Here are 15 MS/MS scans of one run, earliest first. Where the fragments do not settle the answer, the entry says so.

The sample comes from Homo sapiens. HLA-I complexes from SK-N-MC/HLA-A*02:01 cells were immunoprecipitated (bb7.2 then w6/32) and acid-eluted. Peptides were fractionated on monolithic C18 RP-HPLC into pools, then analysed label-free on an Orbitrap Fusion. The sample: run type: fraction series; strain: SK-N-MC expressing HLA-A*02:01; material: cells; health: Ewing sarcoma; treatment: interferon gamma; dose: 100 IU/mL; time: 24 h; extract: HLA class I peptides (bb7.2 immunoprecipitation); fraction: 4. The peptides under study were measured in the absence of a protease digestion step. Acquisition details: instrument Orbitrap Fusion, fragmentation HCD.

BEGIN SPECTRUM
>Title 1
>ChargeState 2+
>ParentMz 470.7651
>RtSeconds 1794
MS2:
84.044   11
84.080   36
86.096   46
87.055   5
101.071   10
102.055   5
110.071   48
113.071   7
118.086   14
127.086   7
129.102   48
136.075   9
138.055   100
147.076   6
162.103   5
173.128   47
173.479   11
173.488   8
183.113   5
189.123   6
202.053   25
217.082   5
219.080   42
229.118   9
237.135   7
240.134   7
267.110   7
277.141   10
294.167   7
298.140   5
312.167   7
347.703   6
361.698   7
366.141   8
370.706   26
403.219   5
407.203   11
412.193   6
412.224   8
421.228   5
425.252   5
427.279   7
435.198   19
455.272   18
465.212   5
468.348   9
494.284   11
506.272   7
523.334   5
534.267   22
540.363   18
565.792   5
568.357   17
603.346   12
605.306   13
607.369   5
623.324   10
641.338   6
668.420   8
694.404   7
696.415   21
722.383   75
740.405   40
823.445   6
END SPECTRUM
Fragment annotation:
y1+ +V: 118.086
y5+: 603.346
y6+ +H: 740.405
y6++: 370.706
b4+: 494.284
b5+ +I: 607.369
b6+ +S: 694.404
b6++: 347.703
b7+ +E: 823.445
b7++: 412.224
y2-H2O+: 229.118
y6-H2O++: 361.698
b2-H2O+: 183.113
b7-H2O++: 403.219
a2+: 173.128
immonium E-H2O: 84.044
immonium L/I: 86.096
immonium E: 102.055
immonium H: 110.071
Match: SLHRISEV
Match confidence: 90%
Calculated monoisotopic mass: 939.5138 Da
Bonds covered: 6 of 7
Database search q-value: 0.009

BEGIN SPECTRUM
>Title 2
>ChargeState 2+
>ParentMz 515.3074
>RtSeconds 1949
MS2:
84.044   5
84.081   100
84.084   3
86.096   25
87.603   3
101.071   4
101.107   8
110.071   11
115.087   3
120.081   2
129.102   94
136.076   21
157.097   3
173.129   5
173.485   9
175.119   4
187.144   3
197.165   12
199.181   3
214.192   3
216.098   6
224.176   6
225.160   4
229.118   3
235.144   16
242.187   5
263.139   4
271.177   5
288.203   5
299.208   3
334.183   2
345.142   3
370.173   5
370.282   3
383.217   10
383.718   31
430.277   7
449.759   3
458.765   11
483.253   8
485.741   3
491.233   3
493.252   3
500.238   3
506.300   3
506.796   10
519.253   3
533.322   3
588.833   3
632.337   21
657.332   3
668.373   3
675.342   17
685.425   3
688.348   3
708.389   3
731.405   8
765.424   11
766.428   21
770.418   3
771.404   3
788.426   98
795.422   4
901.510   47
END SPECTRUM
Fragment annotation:
y2+ +RL: 288.203
y5+ +SQE: 632.337
y6+ +V: 731.405
y7+ +G: 788.426
y8+ +L: 901.510
b2+ +KL: 242.187
b3+ +G: 299.208
b8++: 449.759
y2-NH3+: 271.177
y7-H2O+: 770.418
y7-NH3+: 771.404
b2-H2O+: 224.176
b2-NH3+: 225.160
a1+: 101.107
a2+: 214.192
precursor-H2O++: 506.300
precursor-NH3++: 506.796
int(SQE): 345.142
immonium E-H2O: 84.044
immonium K-NH3: 84.081
immonium L/I: 86.096
immonium Q: 101.071
Match: KLGVSQERL
Match confidence: 99%
Calculated monoisotopic mass: 1028.5978 Da
Bonds covered: 6 of 8
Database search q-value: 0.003
Probable co-eluting peptide: YVPGKLHDV, 2+, precursor 514.28. Ions: b2+ 263.139, y3+ 370.173, y4+ 483.253, y6+ 668.373, y7+ 765.424

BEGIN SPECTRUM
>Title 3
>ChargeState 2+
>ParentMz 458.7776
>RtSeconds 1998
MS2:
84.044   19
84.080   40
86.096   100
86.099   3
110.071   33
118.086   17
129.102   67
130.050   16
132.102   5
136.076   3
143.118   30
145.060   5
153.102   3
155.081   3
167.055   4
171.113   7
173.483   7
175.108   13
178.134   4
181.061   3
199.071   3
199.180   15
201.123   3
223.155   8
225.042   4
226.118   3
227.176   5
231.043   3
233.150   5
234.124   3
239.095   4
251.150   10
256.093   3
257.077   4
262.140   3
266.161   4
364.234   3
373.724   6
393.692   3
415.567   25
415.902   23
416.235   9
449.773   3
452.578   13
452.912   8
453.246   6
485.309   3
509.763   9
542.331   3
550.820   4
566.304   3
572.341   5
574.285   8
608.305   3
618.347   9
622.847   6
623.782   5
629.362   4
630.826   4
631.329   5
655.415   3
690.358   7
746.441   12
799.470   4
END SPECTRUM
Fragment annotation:
y1+ +V: 118.086
y2+ +G: 175.108
y3+ +S: 262.140
y6+ +KDL: 618.347
y7+ +K: 746.441
y7++: 373.724
b2+ +GL: 171.113
b5+ +KKD: 542.331
b6+ +L: 655.415
b8+ +SG: 799.470
b2-H2O+: 153.102
a2+: 143.118
precursor-H2O++: 449.773
int(LKKD): 485.309
immonium K-NH3: 84.080
immonium L/I: 86.096
Match: GLKKDLSGV
Match confidence: 90%
Calculated monoisotopic mass: 915.5389 Da
Bonds covered: 6 of 8
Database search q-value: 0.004

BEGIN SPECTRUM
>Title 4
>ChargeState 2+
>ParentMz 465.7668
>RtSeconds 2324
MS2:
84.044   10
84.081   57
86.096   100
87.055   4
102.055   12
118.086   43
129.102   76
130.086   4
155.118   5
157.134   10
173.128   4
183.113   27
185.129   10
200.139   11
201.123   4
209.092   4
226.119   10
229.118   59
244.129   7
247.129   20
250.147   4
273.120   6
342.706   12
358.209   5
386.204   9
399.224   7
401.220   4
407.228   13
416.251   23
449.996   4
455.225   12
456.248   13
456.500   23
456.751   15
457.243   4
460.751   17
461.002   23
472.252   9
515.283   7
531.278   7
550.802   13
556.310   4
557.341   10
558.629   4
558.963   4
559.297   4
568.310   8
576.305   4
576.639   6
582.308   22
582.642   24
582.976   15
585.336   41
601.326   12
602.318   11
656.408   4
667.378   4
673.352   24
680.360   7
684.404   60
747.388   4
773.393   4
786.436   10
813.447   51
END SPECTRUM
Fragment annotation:
y1+ +V: 118.086
y2+ +E: 247.129
b2+ +KA: 200.139
b4+ +TG: 358.209
b5+ +N: 472.252
b6+ +I: 585.336
b7+ +V: 684.404
b7++: 342.706
b8+ +E: 813.447
b8++: 407.228
y2-H2O+: 229.118
b2-NH3+: 183.113
b5-NH3+: 455.225
b6-NH3+: 568.310
b7-NH3+: 667.378
a6+: 557.341
a7+: 656.408
int(TGN): 273.120
int(TGNI): 386.204
int(NIVE): 456.248
immonium E-H2O: 84.044
immonium K-NH3: 84.081
immonium L/I: 86.096
immonium N: 87.055
immonium E: 102.055
Match: KATGNIVEV
Match confidence: 95%
Calculated monoisotopic mass: 929.5182 Da
Bonds covered: 6 of 8
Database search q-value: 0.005

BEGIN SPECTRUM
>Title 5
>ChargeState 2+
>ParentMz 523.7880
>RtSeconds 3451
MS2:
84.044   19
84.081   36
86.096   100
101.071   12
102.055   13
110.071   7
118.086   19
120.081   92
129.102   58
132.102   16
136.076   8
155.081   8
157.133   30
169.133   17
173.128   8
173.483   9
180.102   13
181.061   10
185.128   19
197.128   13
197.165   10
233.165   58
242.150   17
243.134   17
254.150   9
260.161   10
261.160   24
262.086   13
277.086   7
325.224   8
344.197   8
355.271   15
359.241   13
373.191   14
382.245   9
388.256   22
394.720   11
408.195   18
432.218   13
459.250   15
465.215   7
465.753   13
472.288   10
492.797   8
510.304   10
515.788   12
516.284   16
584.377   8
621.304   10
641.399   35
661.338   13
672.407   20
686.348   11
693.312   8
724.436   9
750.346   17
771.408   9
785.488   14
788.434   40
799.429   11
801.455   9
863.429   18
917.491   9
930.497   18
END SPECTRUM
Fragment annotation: no assignments
Match: no reliable match

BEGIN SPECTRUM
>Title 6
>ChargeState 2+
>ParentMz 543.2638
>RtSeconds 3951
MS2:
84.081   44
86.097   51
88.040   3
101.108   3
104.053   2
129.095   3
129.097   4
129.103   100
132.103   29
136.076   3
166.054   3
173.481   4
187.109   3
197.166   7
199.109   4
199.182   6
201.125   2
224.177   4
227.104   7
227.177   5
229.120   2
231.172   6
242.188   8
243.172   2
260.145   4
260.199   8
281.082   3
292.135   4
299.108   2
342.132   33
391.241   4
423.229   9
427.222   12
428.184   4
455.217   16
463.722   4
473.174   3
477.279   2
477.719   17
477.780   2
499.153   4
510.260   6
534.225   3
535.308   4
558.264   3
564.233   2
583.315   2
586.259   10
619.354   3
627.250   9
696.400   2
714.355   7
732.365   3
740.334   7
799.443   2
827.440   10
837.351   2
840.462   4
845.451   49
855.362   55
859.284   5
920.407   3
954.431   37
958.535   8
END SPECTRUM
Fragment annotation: no assignments
Match: no reliable match

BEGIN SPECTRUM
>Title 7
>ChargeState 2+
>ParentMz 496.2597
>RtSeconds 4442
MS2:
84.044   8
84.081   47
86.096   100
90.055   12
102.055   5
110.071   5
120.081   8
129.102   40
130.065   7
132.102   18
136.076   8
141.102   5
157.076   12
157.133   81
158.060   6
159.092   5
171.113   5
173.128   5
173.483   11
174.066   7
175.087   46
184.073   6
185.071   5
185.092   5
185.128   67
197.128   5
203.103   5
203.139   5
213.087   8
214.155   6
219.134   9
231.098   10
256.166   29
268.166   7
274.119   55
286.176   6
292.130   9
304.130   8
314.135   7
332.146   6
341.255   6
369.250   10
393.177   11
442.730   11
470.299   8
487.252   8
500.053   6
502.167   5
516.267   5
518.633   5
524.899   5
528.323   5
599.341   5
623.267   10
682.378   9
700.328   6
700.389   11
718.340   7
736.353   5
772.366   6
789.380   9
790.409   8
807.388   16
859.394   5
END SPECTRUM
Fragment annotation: no assignments
Match: no confident match

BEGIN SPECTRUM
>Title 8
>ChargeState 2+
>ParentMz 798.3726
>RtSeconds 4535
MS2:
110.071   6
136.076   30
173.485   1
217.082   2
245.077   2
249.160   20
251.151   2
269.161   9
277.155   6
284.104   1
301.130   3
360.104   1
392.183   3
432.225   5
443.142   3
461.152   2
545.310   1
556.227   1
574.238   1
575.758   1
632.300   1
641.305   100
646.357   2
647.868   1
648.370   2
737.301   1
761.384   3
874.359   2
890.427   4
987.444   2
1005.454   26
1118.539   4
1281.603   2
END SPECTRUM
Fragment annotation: no assignments
Match: unknown

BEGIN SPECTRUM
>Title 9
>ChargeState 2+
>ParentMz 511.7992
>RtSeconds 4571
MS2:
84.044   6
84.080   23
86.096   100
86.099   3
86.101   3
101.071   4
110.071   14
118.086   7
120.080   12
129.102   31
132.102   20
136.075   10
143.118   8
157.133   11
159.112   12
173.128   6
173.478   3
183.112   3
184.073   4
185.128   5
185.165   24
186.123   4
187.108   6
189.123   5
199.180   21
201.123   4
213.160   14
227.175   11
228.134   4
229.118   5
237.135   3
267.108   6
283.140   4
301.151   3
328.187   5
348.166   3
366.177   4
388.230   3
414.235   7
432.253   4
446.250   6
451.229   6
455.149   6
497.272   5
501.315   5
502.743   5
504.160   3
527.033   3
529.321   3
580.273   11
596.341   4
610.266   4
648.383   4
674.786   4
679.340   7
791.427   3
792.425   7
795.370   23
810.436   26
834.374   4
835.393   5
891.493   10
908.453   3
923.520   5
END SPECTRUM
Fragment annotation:
y1+ +L: 132.102
y4+ +HEV: 497.272
y5+ +V: 596.341
y7+ +DV: 810.436
y8+ +L: 923.520
b2+ +VL: 213.160
b3+ +D: 328.187
b7+: 792.425
b8+ +V: 891.493
b8++: 446.250
a2+: 185.165
int(LD-CO): 201.123
int(LD): 229.118
int(VH): 237.135
int(HE): 267.108
int(VHE-H2O): 348.166
int(VHE): 366.177
int(DVVH): 451.229
immonium E-H2O: 84.044
immonium L/I: 86.096
immonium H: 110.071
Match: VLDVVHEVL
Match confidence: 95%
Calculated monoisotopic mass: 1021.5808 Da
Bonds covered: 7 of 8
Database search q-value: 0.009

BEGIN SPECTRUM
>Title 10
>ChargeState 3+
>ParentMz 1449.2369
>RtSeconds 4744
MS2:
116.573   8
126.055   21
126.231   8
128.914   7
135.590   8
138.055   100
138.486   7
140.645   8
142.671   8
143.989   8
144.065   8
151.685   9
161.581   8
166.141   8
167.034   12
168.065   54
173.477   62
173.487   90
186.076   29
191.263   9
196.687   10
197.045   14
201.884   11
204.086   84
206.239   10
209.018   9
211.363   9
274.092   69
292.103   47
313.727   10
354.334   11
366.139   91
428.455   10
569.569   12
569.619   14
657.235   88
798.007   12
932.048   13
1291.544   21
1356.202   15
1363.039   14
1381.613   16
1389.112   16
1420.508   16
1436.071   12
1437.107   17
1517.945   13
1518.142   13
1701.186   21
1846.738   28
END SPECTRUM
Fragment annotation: no assignments
Match: none found

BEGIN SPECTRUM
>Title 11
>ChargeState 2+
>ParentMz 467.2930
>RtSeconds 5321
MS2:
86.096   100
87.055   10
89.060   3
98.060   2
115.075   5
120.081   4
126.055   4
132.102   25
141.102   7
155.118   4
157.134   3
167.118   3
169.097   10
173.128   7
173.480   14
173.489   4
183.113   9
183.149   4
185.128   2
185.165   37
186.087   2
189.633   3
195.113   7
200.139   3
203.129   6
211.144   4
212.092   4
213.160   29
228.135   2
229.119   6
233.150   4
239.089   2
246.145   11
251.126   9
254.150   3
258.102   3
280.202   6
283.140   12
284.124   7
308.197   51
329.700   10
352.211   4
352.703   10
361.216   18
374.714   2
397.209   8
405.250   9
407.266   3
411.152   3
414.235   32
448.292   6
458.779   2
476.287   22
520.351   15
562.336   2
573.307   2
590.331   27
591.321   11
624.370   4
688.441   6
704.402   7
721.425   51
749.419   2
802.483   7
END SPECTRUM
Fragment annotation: no assignments
Match: no confident match

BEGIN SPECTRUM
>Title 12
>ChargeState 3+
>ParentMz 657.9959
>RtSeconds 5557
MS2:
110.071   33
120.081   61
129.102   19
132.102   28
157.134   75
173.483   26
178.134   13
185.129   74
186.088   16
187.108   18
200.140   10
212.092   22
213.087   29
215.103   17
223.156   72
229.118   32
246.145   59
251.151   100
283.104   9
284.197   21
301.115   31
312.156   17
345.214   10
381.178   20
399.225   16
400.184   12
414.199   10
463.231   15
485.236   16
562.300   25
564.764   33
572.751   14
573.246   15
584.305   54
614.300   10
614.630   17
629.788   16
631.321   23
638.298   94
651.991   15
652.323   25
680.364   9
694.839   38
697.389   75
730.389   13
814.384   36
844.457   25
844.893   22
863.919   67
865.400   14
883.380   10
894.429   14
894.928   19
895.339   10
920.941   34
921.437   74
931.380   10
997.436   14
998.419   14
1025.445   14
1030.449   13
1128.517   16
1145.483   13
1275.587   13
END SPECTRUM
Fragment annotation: no assignments
Match: no confident match

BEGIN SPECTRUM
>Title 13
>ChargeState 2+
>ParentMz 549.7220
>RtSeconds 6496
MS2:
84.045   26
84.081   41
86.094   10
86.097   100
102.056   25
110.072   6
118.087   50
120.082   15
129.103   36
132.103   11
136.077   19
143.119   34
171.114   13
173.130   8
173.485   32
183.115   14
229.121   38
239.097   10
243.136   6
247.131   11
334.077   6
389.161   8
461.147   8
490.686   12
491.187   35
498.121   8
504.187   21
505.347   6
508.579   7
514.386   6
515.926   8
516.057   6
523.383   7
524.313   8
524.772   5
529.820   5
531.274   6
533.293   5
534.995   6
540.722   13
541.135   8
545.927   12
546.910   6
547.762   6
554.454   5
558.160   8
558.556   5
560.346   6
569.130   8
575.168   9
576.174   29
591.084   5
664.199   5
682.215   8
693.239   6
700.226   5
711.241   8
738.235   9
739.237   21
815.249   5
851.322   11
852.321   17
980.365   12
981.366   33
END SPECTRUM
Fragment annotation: no assignments
Match: no peptide assigned

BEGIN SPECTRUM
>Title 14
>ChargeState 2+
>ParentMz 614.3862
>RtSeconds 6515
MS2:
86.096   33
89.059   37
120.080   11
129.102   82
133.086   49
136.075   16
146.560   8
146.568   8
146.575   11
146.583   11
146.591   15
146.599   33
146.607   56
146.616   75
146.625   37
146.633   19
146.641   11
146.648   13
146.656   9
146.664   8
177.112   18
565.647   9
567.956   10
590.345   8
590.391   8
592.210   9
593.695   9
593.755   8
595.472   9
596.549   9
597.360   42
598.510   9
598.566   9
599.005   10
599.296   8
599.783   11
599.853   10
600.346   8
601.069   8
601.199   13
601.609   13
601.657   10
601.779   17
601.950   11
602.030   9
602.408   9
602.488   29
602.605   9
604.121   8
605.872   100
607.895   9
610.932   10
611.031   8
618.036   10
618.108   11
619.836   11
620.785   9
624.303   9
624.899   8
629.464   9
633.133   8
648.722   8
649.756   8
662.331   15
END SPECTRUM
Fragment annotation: no assignments
Match: unknown

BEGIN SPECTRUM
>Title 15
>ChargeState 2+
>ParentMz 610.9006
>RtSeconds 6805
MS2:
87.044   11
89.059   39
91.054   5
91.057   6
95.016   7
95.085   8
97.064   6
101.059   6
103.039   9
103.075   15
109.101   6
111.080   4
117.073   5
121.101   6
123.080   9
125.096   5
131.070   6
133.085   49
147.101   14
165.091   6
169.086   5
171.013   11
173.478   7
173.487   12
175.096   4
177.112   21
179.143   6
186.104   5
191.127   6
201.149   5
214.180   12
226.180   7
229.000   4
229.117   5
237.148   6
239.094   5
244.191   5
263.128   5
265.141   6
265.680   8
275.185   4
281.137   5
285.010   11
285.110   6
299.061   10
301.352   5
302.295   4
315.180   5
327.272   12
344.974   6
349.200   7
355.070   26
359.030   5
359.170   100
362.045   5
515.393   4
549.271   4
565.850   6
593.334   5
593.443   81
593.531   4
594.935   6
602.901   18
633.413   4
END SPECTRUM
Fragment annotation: no assignments
Match: unassigned